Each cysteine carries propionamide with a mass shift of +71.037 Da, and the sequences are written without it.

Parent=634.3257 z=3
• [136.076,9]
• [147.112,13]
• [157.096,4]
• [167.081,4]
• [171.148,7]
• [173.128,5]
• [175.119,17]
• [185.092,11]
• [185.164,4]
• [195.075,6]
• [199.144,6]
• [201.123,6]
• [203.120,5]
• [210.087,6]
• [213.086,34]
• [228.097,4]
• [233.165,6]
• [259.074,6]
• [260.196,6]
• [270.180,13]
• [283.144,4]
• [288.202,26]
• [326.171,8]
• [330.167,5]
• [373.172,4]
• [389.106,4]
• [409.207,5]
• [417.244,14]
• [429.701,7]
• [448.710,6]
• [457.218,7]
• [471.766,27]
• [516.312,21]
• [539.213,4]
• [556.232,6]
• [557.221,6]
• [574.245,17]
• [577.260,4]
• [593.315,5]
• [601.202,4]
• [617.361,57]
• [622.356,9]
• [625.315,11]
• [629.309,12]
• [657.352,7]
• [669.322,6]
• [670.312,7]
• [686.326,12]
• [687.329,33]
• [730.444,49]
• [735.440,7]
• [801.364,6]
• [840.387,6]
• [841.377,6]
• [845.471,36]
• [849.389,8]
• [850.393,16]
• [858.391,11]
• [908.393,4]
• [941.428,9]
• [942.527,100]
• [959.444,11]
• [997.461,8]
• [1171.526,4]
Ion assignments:
| m/z | ion |
|---|---|
| 175.119 | y1 +R |
| 288.202 | y2 +I |
| 417.244 | y3 +E |
| 516.312 | y4 +V |
| 617.361 | y5 +T |
| 730.444 | y6 +I |
| 845.471 | y7 +D |
| 942.527 | y8 +P |
| 471.766 | y8 2+ |
| 373.172 | b3 +KDE |
| 574.245 | b5 +NS |
| 687.329 | b6 +I |
| 858.391 | b8 +NG |
| 429.701 | b8 2+ |
| 959.444 | b9 +T |
| 1171.526 | b11 +PD |
| 556.232 | b5-H2O |
| 557.221 | b5-NH3 |
| 669.322 | b6-H2O |
| 840.387 | b8-H2O |
| 941.428 | b9-H2O |
| 577.260 | b11-H2O 2+ |
| 173.128 | internal SI-CO |
| 185.092 | internal PD-CO |
| 201.123 | internal SI |
| 213.086 | internal PD |
| 326.171 | internal PDI |
| 330.167 | internal DIT |
Best hit: KDENSINGTPDITVEIR, very high, 99%
Mods: none
Matched intensity: 68%
Bonds covered: 12 of 16
Source protein: Glycogen debranching enzyme (AGL, P35573)
Protein positions: 791-807
Species: Homo sapiens
Observed mass: 1899.955 Da
Stretches of unproven order: K1-E3, N4-S5, N7-G8

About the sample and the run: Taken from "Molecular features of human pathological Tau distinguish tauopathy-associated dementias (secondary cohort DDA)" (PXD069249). The material is from Homo sapiens. Recorded for this sample: material: brain tissue, Brodmann area 39; extract: sarkosyl-insoluble fraction; clinical group: corticobasal degeneration. Protease: trypsin. For these measurements the instrument was Q Exactive HF and fragmentation was done by HCD.